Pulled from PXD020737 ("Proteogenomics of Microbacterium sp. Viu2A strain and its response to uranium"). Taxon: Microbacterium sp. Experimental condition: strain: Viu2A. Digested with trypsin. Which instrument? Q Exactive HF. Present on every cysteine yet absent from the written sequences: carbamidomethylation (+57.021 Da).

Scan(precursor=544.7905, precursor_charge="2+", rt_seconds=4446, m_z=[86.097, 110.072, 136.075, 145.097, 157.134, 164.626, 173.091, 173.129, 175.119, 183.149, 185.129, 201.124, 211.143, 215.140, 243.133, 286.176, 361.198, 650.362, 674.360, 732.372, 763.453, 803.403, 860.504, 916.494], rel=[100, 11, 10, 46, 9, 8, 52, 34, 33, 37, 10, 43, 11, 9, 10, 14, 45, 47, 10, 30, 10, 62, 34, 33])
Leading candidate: TAIEVVDWR 0.60 / TAIAWEELR 0.35
Peaks accounted for, taking the likeliest candidate: 175.119 -> y1 | 361.198 -> y2 | 674.360 -> y5 | 803.403 -> y6 | 916.494 -> y7 | 173.091 -> b2 | 286.176 -> b3 | 145.097 -> a2 | 157.134 -> internal-AI-CO | 185.129 -> internal-AI | 215.140 -> internal-IE-CO | 243.133 -> internal-IE | 86.097 -> imm L/I